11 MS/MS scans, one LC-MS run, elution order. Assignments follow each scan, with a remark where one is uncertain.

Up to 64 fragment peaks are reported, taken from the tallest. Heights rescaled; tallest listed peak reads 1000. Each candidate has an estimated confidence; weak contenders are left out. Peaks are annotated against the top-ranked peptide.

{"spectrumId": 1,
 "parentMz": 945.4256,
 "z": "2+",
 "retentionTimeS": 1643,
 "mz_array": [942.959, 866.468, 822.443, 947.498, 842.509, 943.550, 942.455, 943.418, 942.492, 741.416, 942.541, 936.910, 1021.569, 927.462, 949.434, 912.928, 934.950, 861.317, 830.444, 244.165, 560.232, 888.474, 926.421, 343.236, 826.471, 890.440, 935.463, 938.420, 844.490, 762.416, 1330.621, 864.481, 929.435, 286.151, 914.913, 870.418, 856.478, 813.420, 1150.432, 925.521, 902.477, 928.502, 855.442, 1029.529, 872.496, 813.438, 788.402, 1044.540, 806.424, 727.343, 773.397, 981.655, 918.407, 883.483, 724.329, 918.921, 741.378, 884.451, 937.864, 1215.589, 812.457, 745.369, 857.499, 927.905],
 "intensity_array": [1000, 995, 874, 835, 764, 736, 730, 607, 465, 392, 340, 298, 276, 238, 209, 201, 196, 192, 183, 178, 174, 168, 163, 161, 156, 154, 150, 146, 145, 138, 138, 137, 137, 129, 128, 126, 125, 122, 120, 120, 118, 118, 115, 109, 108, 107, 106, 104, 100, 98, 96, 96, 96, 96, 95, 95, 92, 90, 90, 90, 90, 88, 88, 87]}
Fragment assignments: 244.165 is y(2), 343.236 is y(3), 741.416 is y(7), 855.442 is y(8), 942.492 is y(9), 1029.529 is y(10), 1215.589 is y(12), 1330.621 is y(13), 560.232 is b(5), 861.317 is b(8), 936.910 is prec-NH3++
Peptide candidates:
- TENNTN(+0.98)GESSNPSDVVPK: 75%
- anything else: 25%

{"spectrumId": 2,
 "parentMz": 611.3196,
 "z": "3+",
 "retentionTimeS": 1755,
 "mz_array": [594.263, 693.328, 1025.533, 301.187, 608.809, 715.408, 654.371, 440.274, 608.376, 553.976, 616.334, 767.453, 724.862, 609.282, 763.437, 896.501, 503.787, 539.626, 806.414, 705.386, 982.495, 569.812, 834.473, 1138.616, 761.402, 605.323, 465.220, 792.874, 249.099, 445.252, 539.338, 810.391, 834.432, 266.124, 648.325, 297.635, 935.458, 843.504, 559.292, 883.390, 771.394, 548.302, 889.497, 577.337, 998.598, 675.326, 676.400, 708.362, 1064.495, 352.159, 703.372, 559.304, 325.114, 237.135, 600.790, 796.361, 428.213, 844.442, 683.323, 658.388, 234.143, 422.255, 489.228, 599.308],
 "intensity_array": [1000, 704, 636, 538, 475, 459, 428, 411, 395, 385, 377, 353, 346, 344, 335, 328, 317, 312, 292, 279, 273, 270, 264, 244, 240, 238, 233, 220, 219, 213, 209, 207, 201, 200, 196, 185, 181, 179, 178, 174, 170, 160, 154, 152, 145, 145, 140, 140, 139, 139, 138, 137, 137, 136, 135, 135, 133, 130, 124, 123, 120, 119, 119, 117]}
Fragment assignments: 440.274 is y(3), 539.338 is y(4), 654.371 is y(5), 767.453 is y(6), 896.501 is y(7), 1025.533 is y(8), 1138.616 is y(9), 569.812 is y(9)++, 266.124 is b(2), 465.220 is b(4), 594.263 is b(5), 297.635 is b(5)++, 693.328 is b(6), 806.414 is b(7), 935.458 is b(8), 1064.495 is b(9), 249.099 is b(2)-NH3, 675.326 is b(6)-H2O, 605.323 is prec-NH3+++, 352.159 is int(DVH), 428.213 is int(AQEV)
Peptide candidates:
- HQAQEVLEELDVHKR isolated at M+1: 99%
PTMs: none
Elemental formula: C78H127N25O26
Bond coverage: 10 of 14

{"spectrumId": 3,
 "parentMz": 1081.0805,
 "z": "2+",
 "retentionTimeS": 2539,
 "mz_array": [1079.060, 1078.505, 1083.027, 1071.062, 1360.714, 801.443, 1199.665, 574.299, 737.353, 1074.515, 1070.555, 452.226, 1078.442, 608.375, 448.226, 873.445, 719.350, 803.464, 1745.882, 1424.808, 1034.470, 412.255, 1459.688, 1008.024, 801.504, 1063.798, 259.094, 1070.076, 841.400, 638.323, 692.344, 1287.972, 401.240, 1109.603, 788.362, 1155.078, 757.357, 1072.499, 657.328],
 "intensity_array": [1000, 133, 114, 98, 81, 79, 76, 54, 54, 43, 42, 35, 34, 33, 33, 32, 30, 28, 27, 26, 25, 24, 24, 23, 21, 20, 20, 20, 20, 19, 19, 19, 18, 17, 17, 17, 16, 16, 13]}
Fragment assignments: 801.443 is y(8), 1199.665 is y(12), 1424.808 is y(14), 574.299 is b(5), 737.353 is b(6), 1360.714 is b(12), 1008.024 is b(19)++, 401.240 is y(4)-NH3, 719.350 is b(6)-H2O
Peptide candidates:
- PSLFEYPKPTTVPTANTAVK: 85%
- anything else: 15%
PTMs: none
Elemental formula: C100H157N23O30
Precursor mass error: -0.1 ppm
Bond coverage: 5 of 19

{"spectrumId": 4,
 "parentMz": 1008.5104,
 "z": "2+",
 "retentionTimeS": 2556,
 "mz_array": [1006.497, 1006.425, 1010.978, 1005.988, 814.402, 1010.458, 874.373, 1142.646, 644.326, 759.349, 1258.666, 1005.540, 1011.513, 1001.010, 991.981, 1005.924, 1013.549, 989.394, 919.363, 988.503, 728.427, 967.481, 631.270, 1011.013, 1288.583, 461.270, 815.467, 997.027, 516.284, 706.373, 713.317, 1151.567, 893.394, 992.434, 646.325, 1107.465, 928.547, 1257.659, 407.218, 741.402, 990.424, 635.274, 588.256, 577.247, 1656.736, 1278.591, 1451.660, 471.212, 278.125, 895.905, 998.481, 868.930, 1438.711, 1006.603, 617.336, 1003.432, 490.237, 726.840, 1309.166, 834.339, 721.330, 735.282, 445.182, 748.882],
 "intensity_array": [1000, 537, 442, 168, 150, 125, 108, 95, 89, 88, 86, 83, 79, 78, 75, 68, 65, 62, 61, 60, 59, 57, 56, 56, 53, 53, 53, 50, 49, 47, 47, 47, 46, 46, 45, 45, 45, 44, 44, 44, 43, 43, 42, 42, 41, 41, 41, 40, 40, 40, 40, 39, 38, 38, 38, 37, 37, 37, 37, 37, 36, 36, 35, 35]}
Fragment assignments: 461.270 is y(5), 728.427 is y(8), 815.467 is y(9), 928.547 is y(10), 1142.646 is y(12), 1257.659 is y(13), 644.326 is b(6), 759.349 is b(7), 874.373 is b(8), 989.394 is b(9), 1288.583 is b(12)
Peptide candidates:
- DKSEAIDN(+0.98)DVISPAVGSGIK: 90%
PTMs: deamidation on N8
Elemental formula: C85H142N22O34
Precursor mass error: +0.2 ppm
Bond coverage: 8 of 19

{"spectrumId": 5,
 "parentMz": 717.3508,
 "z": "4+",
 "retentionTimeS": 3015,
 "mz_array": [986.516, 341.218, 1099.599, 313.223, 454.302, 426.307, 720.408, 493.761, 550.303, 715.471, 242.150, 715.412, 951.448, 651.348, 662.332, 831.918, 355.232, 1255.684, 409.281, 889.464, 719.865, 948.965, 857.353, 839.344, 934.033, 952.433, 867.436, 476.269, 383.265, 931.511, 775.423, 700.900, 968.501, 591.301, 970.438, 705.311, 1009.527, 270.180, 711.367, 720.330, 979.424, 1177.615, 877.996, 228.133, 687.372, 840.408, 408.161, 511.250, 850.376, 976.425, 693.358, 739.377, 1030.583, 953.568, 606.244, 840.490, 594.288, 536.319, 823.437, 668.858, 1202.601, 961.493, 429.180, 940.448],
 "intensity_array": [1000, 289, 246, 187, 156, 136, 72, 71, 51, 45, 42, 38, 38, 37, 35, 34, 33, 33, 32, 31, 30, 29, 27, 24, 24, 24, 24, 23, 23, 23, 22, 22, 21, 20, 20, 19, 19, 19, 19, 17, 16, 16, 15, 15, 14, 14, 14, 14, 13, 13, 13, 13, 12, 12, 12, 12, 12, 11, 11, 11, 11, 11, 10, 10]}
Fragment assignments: 536.319 is y(4), 651.348 is y(5), 1009.527 is y(9), 739.377 is y(13)++, 831.918 is y(15)++, 867.436 is y(16)++, 948.965 is y(17)++, 857.353 is b(8), 429.180 is b(8)++, 970.438 is b(9), 940.448 is y(17)-NH3++, 839.344 is b(8)-H2O, 952.433 is b(9)-H2O
Peptide candidates:
- NSVC(+57.02)HSATIYANAIM(+15.99)HAGTTVDTFLR: 90%
PTMs: carbamidomethylation on C4 and oxidation on M15
Elemental formula: C122H192N36O40S2
Precursor mass error: +7.1 ppm
Bond coverage: 8 of 25

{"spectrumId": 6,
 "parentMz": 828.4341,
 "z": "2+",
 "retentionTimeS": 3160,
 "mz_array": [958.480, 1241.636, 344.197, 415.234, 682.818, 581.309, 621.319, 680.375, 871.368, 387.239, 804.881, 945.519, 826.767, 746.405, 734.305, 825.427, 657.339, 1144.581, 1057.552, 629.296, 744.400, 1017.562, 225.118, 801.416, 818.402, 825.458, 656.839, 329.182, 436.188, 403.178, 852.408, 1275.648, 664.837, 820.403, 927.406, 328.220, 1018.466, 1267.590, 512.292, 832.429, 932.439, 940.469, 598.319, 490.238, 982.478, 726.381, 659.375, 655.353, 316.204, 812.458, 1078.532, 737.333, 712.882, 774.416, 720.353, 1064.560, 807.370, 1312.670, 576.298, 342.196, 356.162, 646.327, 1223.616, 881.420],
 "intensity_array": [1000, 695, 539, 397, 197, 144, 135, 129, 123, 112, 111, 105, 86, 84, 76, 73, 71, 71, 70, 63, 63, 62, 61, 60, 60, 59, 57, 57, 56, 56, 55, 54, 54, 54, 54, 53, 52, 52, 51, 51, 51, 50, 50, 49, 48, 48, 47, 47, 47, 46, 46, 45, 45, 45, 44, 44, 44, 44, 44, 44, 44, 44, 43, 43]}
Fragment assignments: 659.375 is y(7), 746.405 is y(8), 958.480 is y(10), 1057.552 is y(11), 1144.581 is y(12), 1241.636 is y(13), 621.319 is y(13)++, 1312.670 is y(14), 656.839 is y(14)++, 344.197 is b(3), 415.234 is b(4), 512.292 is b(5), 940.469 is y(10)-H2O, 1223.616 is y(13)-H2O, 581.309 is b(6)-H2O, 680.375 is b(7)-H2O, 316.204 is a(3), 387.239 is a(4), 657.339 is y(14)++ iso1
Peptide candidates:
- (+26.02)-LGFAPSVPDSPVSAGTK: 40%
- anything else: 60%

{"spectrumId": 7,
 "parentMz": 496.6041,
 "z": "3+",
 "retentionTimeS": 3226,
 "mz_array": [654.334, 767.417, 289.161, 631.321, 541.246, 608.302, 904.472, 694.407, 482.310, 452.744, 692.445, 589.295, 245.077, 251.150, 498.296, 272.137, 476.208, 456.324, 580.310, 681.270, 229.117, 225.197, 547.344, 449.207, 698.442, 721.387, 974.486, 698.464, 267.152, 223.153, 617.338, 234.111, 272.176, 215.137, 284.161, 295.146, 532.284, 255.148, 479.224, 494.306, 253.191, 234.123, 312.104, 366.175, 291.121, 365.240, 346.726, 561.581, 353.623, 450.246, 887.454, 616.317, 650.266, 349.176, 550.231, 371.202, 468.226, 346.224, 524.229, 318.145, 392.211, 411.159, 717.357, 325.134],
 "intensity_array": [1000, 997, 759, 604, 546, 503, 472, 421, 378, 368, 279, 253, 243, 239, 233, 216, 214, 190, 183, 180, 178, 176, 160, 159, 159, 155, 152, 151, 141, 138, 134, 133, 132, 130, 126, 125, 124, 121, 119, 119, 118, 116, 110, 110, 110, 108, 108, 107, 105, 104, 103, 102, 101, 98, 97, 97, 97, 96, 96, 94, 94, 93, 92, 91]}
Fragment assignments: 289.161 is y(2), 541.246 is y(4), 654.334 is y(5), 767.417 is y(6), 904.472 is y(7), 452.744 is y(7)++, 631.321 is y(10)++, 721.387 is b(6), 272.137 is y(2)-NH3, 524.229 is y(4)-NH3, 887.454 is y(7)-NH3, 366.175 is int(LHD)
Peptide candidates:
- IIDEIHLLHDNR: 99%
PTMs: none
Elemental formula: C65H106N20O20
Precursor mass error: +0.8 ppm
Bond coverage: 6 of 11
Cleavage: one end was not made by the enzyme

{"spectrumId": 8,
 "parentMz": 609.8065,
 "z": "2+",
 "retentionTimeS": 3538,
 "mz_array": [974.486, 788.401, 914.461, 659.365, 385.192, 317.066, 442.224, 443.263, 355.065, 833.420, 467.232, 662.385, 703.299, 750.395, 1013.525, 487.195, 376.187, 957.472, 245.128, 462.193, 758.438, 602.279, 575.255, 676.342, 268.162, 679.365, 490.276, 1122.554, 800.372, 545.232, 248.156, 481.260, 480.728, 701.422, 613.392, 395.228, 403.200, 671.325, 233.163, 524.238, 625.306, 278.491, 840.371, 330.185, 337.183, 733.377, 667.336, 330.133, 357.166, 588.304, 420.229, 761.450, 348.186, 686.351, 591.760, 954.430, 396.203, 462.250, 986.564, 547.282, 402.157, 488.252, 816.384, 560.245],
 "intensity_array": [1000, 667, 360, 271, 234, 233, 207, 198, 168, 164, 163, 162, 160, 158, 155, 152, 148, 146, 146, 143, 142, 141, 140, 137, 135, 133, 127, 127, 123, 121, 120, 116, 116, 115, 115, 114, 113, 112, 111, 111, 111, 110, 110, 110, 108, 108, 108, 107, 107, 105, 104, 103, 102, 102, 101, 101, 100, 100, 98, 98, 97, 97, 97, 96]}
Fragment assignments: 659.365 is y(5), 330.185 is y(5)++, 788.401 is y(6), 974.486 is y(7), 245.128 is b(2), 560.245 is b(4), 442.224 is y(3)-NH3, 957.472 is y(7)-NH3
Peptide candidates:
- PFWESIFHR: 25%
- anything else: 75%

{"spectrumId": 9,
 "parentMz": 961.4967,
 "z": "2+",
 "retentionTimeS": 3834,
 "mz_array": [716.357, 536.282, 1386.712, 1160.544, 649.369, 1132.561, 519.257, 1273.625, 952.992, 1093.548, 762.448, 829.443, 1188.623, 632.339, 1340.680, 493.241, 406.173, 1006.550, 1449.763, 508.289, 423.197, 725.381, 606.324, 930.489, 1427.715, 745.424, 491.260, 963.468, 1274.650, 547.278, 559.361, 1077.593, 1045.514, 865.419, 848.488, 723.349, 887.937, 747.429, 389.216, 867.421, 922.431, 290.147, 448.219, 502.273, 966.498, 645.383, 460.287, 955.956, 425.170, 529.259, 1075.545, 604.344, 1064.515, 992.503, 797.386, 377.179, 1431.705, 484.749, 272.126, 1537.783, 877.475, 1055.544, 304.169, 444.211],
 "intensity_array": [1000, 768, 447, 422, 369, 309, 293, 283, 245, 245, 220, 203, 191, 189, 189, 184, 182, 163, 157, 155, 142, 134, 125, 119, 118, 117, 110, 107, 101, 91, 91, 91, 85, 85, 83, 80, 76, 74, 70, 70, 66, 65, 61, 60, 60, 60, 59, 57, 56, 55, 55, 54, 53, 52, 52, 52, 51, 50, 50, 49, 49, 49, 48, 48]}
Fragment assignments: 290.147 is y(2), 389.216 is y(3), 716.357 is y(6), 829.443 is y(7), 930.489 is y(8), 1045.514 is y(9), 1160.544 is y(10), 1273.625 is y(11), 1386.712 is y(12), 423.197 is b(4), 536.282 is b(5), 649.369 is b(6), 762.448 is b(7), 877.475 is b(8), 992.503 is b(9), 1093.548 is b(10), 406.173 is b(4)-NH3, 519.257 is b(5)-NH3, 632.339 is b(6)-NH3, 745.424 is b(7)-NH3, 1075.545 is b(10)-H2O, 1188.623 is b(11)-H2O, 508.289 is a(5), 952.992 is prec-NH3++
Peptide candidates:
- (+26.02)-QGPNILLDDTLPTEVDR: 85%
- anything else: 15%
PTMs: an acetaldehyde adduct on the N-terminus
Precursor mass error: -0.2 ppm
Bond coverage: 10 of 16

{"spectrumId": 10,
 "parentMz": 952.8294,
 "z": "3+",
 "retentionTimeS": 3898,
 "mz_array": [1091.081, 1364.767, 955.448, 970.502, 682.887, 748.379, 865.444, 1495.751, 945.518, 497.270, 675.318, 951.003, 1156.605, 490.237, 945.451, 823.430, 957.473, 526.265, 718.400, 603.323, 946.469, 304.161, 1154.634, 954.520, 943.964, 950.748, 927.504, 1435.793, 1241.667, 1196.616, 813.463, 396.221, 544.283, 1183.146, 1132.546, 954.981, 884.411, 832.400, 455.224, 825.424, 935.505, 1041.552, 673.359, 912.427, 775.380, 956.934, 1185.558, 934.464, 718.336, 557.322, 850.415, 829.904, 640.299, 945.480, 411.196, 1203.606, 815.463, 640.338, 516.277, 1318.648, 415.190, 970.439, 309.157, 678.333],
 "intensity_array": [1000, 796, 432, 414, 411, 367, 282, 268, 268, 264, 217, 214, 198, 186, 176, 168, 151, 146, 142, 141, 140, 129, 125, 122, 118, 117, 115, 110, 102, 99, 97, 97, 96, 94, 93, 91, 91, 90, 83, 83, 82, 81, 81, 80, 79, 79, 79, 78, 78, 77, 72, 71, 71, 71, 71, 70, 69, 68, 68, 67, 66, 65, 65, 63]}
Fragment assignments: 678.333 is y(6), 1091.081 is y(20)++, 1156.605 is y(21)++, 1241.667 is y(23)++, 544.283 is b(5), 675.318 is b(6), 526.265 is b(5)-H2O, 970.439 is b(9)-NH3
Peptide candidates:
- EMLGIMPQSVPTLEKPEILAMGTDVR isolated at M+1: 25%
- EMLGLMPQSVPTLEKPEILAMGTDVR isolated at M+1: 25%
- anything else: 50%

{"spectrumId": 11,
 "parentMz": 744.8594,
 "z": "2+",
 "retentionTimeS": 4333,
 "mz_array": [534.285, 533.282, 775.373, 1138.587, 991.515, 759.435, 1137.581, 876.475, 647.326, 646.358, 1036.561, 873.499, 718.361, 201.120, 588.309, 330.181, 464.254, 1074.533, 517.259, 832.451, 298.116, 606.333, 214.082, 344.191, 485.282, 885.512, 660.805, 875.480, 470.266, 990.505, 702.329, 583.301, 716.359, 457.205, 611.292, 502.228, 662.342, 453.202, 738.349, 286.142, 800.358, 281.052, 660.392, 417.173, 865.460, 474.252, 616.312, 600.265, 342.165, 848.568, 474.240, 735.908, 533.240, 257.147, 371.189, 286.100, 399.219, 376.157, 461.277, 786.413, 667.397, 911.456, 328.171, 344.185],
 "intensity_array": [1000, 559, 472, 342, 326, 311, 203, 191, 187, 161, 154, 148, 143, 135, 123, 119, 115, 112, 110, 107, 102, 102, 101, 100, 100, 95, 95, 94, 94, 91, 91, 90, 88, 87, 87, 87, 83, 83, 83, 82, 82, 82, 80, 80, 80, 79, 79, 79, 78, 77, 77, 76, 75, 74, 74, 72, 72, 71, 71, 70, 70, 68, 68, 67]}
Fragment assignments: 647.326 is y(6), 718.361 is y(7), 775.373 is y(8), 1074.533 is y(10), 286.142 is b(3), 201.120 is a(2)
Peptide candidates:
- DLGEWIGASSHGLF: 80%
- anything else: 20%

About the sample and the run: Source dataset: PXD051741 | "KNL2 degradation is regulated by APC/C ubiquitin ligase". The sample is from Arabidopsis thaliana. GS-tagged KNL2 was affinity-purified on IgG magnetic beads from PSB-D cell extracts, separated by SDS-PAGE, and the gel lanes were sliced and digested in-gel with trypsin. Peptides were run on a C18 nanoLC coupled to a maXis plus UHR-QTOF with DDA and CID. Sample conditions: extract: IgG bead affinity purification, in-gel tryptic digest. The protease here was trypsin. MS used: maXis.